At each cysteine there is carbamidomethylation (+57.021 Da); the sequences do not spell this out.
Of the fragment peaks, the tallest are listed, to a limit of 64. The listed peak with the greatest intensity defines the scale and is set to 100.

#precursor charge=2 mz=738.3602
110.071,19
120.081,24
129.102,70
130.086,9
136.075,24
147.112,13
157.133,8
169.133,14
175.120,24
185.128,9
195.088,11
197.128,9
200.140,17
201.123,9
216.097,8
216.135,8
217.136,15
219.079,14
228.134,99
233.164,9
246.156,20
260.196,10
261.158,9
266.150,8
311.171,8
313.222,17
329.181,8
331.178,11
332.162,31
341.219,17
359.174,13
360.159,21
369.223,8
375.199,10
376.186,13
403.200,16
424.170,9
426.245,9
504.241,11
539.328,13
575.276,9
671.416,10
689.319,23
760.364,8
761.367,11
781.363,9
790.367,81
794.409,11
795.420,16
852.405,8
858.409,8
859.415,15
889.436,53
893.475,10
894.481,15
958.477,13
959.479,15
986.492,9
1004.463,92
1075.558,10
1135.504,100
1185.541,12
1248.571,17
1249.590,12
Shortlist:
1) GGIIMDVTNAEEAR (prob. 99%)
Chemical formula: C60H102N18O23S
Monoisotopic mass: 1474.7086 Da
Precursor mass error: -1.9 ppm
Matched intensity: 49%
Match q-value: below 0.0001
Observed mass: 1474.706 Da
Residues whose order the peaks leave open: G1-I3
Matched peaks: 175.12 y1+, 246.16 y2+, 375.20 y3+, 504.24 y4+, 575.28 y5+, 689.32 y6+, 790.37 y7+, 889.44 y8+, 1004.46 y9+, 1135.50 y10+, 228.13 b3+, 341.22 b4+, 200.14 a3+, 313.22 a4+, 201.12 internal VT, 216.10 internal TN, 360.16 internal IMD

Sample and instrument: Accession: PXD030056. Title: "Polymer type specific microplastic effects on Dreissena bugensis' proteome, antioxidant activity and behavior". The origin of the sample is Dreissena rostriformis bugensis. The digesting enzyme was trypsin. Mass spectrometer used: Q Exactive HF-X.